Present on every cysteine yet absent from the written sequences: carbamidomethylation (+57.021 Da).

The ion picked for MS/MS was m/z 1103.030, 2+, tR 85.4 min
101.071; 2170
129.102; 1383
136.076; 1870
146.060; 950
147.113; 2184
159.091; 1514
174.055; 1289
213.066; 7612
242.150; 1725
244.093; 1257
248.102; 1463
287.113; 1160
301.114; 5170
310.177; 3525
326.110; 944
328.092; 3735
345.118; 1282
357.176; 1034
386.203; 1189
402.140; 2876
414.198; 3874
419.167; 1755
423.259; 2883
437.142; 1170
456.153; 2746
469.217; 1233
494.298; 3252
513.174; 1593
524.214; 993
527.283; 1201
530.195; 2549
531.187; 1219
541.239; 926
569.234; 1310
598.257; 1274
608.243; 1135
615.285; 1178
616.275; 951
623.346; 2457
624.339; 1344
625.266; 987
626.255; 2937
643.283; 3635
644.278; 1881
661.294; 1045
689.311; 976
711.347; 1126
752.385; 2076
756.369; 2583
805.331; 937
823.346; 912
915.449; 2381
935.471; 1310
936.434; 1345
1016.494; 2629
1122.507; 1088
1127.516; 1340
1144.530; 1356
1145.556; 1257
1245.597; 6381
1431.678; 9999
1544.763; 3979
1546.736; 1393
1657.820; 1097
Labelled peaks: y1 at 147.113 | y2 at 310.177 | y3 at 423.259 | y4 at 494.298 | y5 at 623.346 | y6 at 752.385 | y7 at 915.449 | y8 at 1016.494 | y10 at 1245.597 | y11 at 1431.678 | y12 at 1544.763 | b2 at 248.102 | b6 at 661.294 | y1-H2O at 129.102 | y9-NH3 at 1127.516 | b3-H2O at 287.113 | b4-H2O at 402.140 | b5-H2O at 530.195 | b5-NH3 at 531.187 | b6-H2O at 643.283 | b6-NH3 at 644.278 | b7-H2O at 756.369 | int. QL at 242.150 | int. DQ at 244.093 | int. GDQ at 301.114 | int. DQL at 357.176 | int. GDQL at 414.198 | imm Q at 101.071 | imm Y at 136.076 | imm W at 159.091
Putative peptide: GW(kyn)GDQLIWTQTYEEALYK (confidence 90%)
Modifications: oxidation to kynurenine on W2
Formula: C102H145N23O32
Calculated monoisotopic mass: 2204.0426 Da
Intensity explained: 61%
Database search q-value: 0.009
Organism: Homo sapiens
Stretches of unproven order: G1-W2, G3-L6, T9-Q10

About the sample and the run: The sample derives from Homo sapiens. Sample details: strain: VCaP; material: prostate cancer cell line. Digestion of the proteins employed trypsin. Fragmentation: HCD; instrument: Q Exactive Plus.